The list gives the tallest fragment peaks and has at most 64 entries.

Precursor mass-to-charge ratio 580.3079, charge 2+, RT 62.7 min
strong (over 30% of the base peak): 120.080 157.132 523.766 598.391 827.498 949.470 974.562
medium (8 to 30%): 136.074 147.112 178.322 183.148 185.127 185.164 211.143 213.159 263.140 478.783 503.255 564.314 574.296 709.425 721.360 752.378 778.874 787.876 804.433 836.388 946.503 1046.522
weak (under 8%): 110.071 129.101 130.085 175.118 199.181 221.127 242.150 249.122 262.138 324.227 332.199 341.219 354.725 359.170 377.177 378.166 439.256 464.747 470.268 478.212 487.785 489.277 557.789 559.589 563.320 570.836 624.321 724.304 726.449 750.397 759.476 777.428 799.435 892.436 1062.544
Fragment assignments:
175.118,y1 +R
503.255,y5
574.296,y6 +A
721.360,y7 +F
836.388,y8 +D
949.470,y9 +L
1062.544,y10 +L
211.143,b2 +PL
324.227,b3 +L
439.256,b4 +D
183.148,a2
120.080,imm(F)
What it could be:
1. PLLDFASPGSR (99%)
Calculated monoisotopic mass: 1158.6033 Da
Bond coverage: 7 of 10
Measured neutral mass: 1158.601 Da
Termini: one end was not made by the enzyme

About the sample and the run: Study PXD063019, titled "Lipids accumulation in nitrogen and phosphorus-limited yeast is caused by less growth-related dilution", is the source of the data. Organisms in this study: Yarrowia lipolytica and Rhodotorula toruloides. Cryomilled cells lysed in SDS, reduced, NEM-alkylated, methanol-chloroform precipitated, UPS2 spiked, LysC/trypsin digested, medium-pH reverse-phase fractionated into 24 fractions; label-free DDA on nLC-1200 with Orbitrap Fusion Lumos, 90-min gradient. Experimental condition: strain: IFO0880; material: cells; method: label-free data-dependent acquisition, Orbitrap Fusion Lumos. The proteins underwent trypsin digestion. The peptide ions were fragmented by HCD.